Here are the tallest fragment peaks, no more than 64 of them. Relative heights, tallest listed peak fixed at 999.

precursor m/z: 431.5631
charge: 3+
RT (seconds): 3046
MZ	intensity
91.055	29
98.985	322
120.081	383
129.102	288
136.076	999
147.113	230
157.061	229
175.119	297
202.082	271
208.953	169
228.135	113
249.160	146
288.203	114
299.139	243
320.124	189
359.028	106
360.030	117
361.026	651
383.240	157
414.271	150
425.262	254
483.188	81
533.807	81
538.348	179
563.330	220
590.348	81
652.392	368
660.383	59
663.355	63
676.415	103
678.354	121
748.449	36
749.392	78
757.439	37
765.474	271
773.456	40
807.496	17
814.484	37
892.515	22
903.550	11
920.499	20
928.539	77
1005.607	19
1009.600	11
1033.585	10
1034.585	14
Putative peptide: SNYYLNIHLR [0.99]
Elemental formula: C59H89N17O16; Monoisotopic mass: 1291.6673 Da; Error: +0.1 ppm; Bonds covered: 8 of 9; Organism: Mus musculus
Fragment assignments:
| m/z | ion |
|---|---|
| 136.076 | Y immonium |
| 175.119 | y1 |
| 202.082 | b2 |
| 228.135 | internal LN |
| 288.203 | y2 |
| 383.240 | y6 2+ |
| 425.262 | y3 |
| 538.348 | y4 |
| 652.392 | y5 |
| 748.449 | y6-NH3 |
| 765.474 | y6 |
| 928.539 | y7 |

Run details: The sample originates from Mus musculus. Experimental condition: material: nuclear extract; extract: GFP-trap immunoprecipitate. Proteolytic enzyme: trypsin. Fragmentation by HCD; spectra measured on Q Exactive HF-X.